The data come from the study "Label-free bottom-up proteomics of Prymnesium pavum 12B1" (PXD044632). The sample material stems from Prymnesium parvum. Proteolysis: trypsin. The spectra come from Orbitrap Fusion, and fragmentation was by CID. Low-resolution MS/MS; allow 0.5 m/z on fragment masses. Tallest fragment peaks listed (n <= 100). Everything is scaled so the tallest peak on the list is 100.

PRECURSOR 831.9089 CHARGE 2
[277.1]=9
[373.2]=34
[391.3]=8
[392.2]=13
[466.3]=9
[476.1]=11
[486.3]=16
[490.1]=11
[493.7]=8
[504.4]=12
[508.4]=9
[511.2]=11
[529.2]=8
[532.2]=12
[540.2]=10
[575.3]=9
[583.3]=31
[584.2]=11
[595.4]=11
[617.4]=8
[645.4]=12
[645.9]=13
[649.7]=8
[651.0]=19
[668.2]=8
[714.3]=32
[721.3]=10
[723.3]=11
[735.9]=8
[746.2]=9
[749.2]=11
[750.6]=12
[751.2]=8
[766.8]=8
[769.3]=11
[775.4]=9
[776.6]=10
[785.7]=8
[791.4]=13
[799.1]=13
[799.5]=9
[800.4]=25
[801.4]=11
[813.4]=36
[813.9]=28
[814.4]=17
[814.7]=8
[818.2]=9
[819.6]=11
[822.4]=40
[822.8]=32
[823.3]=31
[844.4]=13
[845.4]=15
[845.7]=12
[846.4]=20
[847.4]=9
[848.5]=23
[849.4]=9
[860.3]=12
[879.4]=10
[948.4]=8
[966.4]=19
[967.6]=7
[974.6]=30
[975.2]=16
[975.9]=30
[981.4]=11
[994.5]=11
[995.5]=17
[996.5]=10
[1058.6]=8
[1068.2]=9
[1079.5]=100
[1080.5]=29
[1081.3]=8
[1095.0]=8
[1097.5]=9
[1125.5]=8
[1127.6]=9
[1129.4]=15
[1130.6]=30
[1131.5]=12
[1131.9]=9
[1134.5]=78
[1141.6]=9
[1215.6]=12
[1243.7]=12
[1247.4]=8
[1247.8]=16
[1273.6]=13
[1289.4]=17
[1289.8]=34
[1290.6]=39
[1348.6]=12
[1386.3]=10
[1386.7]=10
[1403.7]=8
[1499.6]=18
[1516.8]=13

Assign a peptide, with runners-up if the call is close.
ANETLC[Carbamidomethyl]ENNMLILK 0.99

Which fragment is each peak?
1134.5: y9
1290.6: b11
373.2: y3
822.8: p-H2O^2
974.6: y8
800.4: b7-H2O
1247.8: y10
486.3: y4
845.4: y7
1273.6: b11-NH3
1516.8: b13
1348.6: y11
511.2: b5-H2O
801.4: b7-H2O M+1
1386.7: b12-NH3
818.2: b7
617.4: y5
529.2: b5
1403.7: b12

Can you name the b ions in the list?
b5, b7, b11, b12 and b13.

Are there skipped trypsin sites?
No, none.

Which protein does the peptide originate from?
Importin N-terminal domain-containing protein (AB1Y20_007671, A0AB34IY86), residues 159 to 172.

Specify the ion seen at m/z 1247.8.
It is y10 at m/z 1247.8: the last 10 residues (LCENNMLILK), charge 1+.